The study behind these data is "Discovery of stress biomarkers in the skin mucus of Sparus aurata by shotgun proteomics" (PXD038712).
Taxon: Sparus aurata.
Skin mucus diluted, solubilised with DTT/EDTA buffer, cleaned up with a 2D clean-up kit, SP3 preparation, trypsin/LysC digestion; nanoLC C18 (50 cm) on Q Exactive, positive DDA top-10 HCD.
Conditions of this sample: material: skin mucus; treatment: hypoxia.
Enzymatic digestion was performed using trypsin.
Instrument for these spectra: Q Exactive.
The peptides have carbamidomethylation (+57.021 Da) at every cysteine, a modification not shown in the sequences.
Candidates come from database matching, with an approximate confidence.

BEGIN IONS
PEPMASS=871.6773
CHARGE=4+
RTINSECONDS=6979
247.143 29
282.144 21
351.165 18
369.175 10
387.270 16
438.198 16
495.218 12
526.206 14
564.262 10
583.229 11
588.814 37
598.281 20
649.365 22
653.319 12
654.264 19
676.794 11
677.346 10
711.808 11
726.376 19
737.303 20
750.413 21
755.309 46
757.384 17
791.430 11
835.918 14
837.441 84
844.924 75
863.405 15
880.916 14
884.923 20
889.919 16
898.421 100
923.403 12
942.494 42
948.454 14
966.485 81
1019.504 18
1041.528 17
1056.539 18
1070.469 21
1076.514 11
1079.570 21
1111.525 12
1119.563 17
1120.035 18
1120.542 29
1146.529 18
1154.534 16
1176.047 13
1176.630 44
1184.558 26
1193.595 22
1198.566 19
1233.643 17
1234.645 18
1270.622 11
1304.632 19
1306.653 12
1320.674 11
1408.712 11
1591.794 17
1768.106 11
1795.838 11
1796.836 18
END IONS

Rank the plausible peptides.
MEQHGATPAFKPPSSSAAPPSSSGPIESTFDVIR
Estimated probability: 99%

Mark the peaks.
- 898.421: b18²⁺
- 837.441: y7
- 966.485: y8
- 844.924: y16²⁺
- 755.309: b7
- 1176.630: y10
- 588.814: y10²⁺
- 649.365: y5
- 282.144: internal PPS
- 750.413: y6
- 1070.469: b10
- 1079.570: y9
- 737.303: b7-H2O
- 1198.566: b11
- 654.264: b6
- 1234.645: y11 M+1
- 1796.836: b18 M+1
- 1233.643: y11
- 1591.794: y15
- 387.270: y3
- 1154.534: b24²⁺
- 835.918: y16-H2O²⁺
- 526.206: b4
- 923.403: b9
- 1320.674: y12
- 583.229: b5
- 1795.838: b18
- 369.175: internal PPSS

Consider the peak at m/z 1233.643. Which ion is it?
It is y11 at m/z 1233.643: the last 11 residues (GPIESTFDVIR), charge 1+.